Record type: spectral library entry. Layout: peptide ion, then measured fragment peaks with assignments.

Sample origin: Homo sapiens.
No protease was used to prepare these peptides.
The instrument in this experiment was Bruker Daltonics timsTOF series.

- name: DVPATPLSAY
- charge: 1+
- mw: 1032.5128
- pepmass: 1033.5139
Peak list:
productMz 819.423, h 999, annotation y8+; productMz 550.283, h 831, annotation y5+; productMz 801.408, h 284, annotation y8-H2O+; productMz 651.329, h 260, annotation y6+; productMz 270.137, h 168
productMz 480.281, h 160, annotation PATPL internal; productMz 638.348, h 146; productMz 567.306, h 117, annotation PATPLS internal; productMz 484.244, h 105, annotation b5+; productMz 834.436, h 102, annotation b9-H2O+
productMz 1015.502, h 95, annotation precursor-H2O+; productMz 852.451, h 92, annotation b9+; productMz 549.301, h 91; productMz 694.371, h 86, annotation b7+; productMz 456.240, h 80, annotation a5+
productMz 781.409, h 78, annotation b8+; productMz 369.207, h 78, annotation VPAT internal; productMz 584.293, h 77; productMz 598.289, h 77; productMz 383.191, h 76, annotation b4+
productMz 452.263, h 66; productMz 620.353, h 63; productMz 340.151, h 61, annotation y3+; productMz 998.506, h 61; productMz 783.406, h 60
productMz 532.274, h 58, annotation y5-H2O+; productMz 385.172, h 54; productMz 1017.465, h 51; productMz 807.425, h 50; productMz 699.325, h 46
productMz 737.348, h 46; productMz 351.199, h 46; productMz 763.395, h 45, annotation b8-H2O+; productMz 602.314, h 44; productMz 341.218, h 43
productMz 606.313, h 43; productMz 831.392, h 42; productMz 453.227, h 40, annotation y4+; productMz 462.265, h 40; productMz 397.217, h 38
productMz 539.301, h 36; productMz 252.132, h 35; productMz 555.273, h 35; productMz 575.289, h 32; productMz 418.218, h 31
productMz 583.299, h 30; productMz 497.234, h 30; productMz 824.443, h 30, annotation a9+; productMz 681.342, h 30; productMz 774.435, h 30
productMz 735.385, h 30; productMz 757.360, h 27; productMz 695.311, h 27; productMz 999.454, h 27; productMz 526.246, h 27
productMz 581.288, h 25, annotation b6+; productMz 519.260, h 25; productMz 647.304, h 25; productMz 668.356, h 25; productMz 427.208, h 24
productMz 486.115, h 24; productMz 554.250, h 24; productMz 211.141, h 24, annotation PL internal; productMz 475.225, h 23
ID confidence: confident, 99%

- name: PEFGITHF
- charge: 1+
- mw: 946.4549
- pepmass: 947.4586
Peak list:
productMz 782.379, h 999, annotation b7+; productMz 721.363, h 916, annotation y6+; productMz 404.190, h 832, annotation y3+; productMz 645.321, h 819, annotation b6+; productMz 516.272, h 745, annotation a5+
productMz 574.290, h 629, annotation y5+; productMz 929.449, h 613, annotation precursor-H2O+; productMz 754.384, h 589, annotation a7+; productMz 431.188, h 588, annotation b4+; productMz 764.371, h 565, annotation b7-H2O+
productMz 544.271, h 513, annotation b5+; productMz 800.381, h 448; productMz 446.232, h 443; productMz 617.319, h 438, annotation a6+; productMz 627.307, h 350, annotation b6-H2O+
productMz 529.277, h 273; productMz 303.139, h 253, annotation y2+; productMz 850.408, h 208, annotation y7+; productMz 401.207, h 197; productMz 593.273, h 191
productMz 518.259, h 190; productMz 465.221, h 185; productMz 736.369, h 179; productMz 375.179, h 177; productMz 501.225, h 167
productMz 318.142, h 166; productMz 600.304, h 155; productMz 386.175, h 152, annotation y3-H2O+; productMz 610.302, h 151; productMz 430.217, h 141
productMz 482.248, h 141; productMz 514.220, h 139; productMz 510.228, h 135; productMz 612.280, h 135; productMz 666.331, h 130
productMz 583.287, h 128; productMz 581.303, h 123; productMz 692.339, h 120; productMz 901.431, h 120; productMz 418.236, h 117
productMz 564.279, h 117; productMz 389.182, h 116; productMz 347.164, h 116; productMz 439.197, h 114; productMz 374.166, h 113, annotation b3+
productMz 498.266, h 111; productMz 903.434, h 108; productMz 411.200, h 108; productMz 387.189, h 101; productMz 763.377, h 98
productMz 912.432, h 98; productMz 409.210, h 97, annotation GITH internal; productMz 556.262, h 96; productMz 728.358, h 96; productMz 393.156, h 95
productMz 540.243, h 88; productMz 472.249, h 87; productMz 399.214, h 85; productMz 471.195, h 84; productMz 493.245, h 83
productMz 712.346, h 82; productMz 710.351, h 82; productMz 464.217, h 81; productMz 621.306, h 80
ID confidence: confident, 99%

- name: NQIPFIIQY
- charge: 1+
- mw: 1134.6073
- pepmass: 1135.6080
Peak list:
productMz 780.425, h 999, annotation y6+; productMz 713.392, h 385, annotation b6+; productMz 826.475, h 348, annotation b7+; productMz 599.318, h 275; productMz 471.291, h 229, annotation IPFI internal
productMz 358.208, h 175, annotation IPF internal; productMz 356.188, h 146, annotation b3+; productMz 893.509, h 143, annotation y7+; productMz 954.537, h 125, annotation b8+; productMz 696.367, h 114, annotation b6-NH3+
productMz 763.398, h 89, annotation y6-NH3+; productMz 809.449, h 86, annotation b7-NH3+; productMz 685.398, h 70, annotation a6+; productMz 798.477, h 63, annotation a7+; productMz 443.297, h 63
productMz 584.371, h 49; productMz 571.352, h 49; productMz 841.451, h 44; productMz 583.283, h 39, annotation b5-NH3+; productMz 1117.592, h 39, annotation precursor-H2O+
productMz 937.515, h 37, annotation b8-NH3+; productMz 424.243, h 37; productMz 469.263, h 35; productMz 582.336, h 35; productMz 243.105, h 34, annotation b2+
productMz 472.288, h 34, annotation IPFI internal iso1; productMz 488.315, h 29; productMz 245.123, h 29, annotation PF internal; productMz 330.212, h 26; productMz 536.301, h 26, annotation y4+
productMz 679.342, h 25; productMz 566.256, h 24; productMz 1005.487, h 24; productMz 762.406, h 23; productMz 423.222, h 23, annotation y3+
productMz 668.369, h 22; productMz 712.436, h 21; productMz 436.211, h 20, annotation b4-NH3+; productMz 843.508, h 20; productMz 926.548, h 19, annotation a8+
productMz 487.242, h 18; productMz 781.794, h 17; productMz 328.194, h 17, annotation a3+; productMz 1100.551, h 17; productMz 824.429, h 17
productMz 722.416, h 15; productMz 585.337, h 15; productMz 408.220, h 15; productMz 581.321, h 14; productMz 339.168, h 13
productMz 876.474, h 13, annotation y7-NH3+; productMz 650.327, h 13; productMz 557.375, h 13; productMz 217.132, h 12, annotation PF-CO internal; productMz 617.350, h 12
productMz 484.247, h 12; productMz 310.137, h 12, annotation y2+; productMz 367.194, h 12; productMz 609.332, h 12; productMz 441.250, h 11
productMz 597.334, h 10; productMz 554.331, h 10; productMz 807.392, h 10; productMz 909.518, h 10
ID confidence: confident, 99%

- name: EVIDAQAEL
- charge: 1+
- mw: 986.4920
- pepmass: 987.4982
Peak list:
productMz 989.555, h 999; productMz 727.357, h 140, annotation b7+; productMz 656.318, h 91, annotation b6+; productMz 528.258, h 71, annotation b5+; productMz 709.346, h 56, annotation b7-H2O+
productMz 628.294, h 55, annotation y6-H2O+; productMz 856.397, h 54, annotation b8+; productMz 945.528, h 48; productMz 439.213, h 45, annotation b4-H2O+; productMz 386.163, h 40, annotation DAQA internal
productMz 876.477, h 40; productMz 614.271, h 38; productMz 457.226, h 34, annotation b4+; productMz 510.249, h 33, annotation b5-H2O+; productMz 970.443, h 33
productMz 515.207, h 32; productMz 658.283, h 28; productMz 600.290, h 28; productMz 543.228, h 27; productMz 587.274, h 27
productMz 545.276, h 26; productMz 759.379, h 26, annotation y7+; productMz 500.272, h 25, annotation a5+; productMz 427.197, h 24; productMz 839.372, h 23, annotation b8-NH3+
productMz 529.268, h 23, annotation b5+ iso1; productMz 638.286, h 23; productMz 405.168, h 22; productMz 743.310, h 22; productMz 316.120, h 21
productMz 342.200, h 20, annotation b3+; productMz 383.192, h 19; productMz 700.349, h 19; productMz 598.329, h 19; productMz 400.177, h 19, annotation AQAE internal
productMz 385.192, h 18; productMz 499.234, h 17; productMz 524.311, h 17; productMz 519.240, h 17; productMz 482.234, h 17
productMz 416.175, h 16; productMz 498.180, h 15; productMz 694.308, h 15; productMz 410.185, h 15; productMz 769.379, h 14
productMz 315.124, h 14, annotation DAQ internal; productMz 299.138, h 14; productMz 414.193, h 14; productMz 604.276, h 13; productMz 682.402, h 13
productMz 443.174, h 13; productMz 371.184, h 12; productMz 465.189, h 12; productMz 460.233, h 12, annotation y4+; productMz 541.273, h 12
productMz 514.253, h 12, annotation y5-NH3+; productMz 418.192, h 12; productMz 555.286, h 12; productMz 584.263, h 11; productMz 433.201, h 11
productMz 470.187, h 11; productMz 570.231, h 11; productMz 612.334, h 11; productMz 487.212, h 11
ID confidence: confident, 99%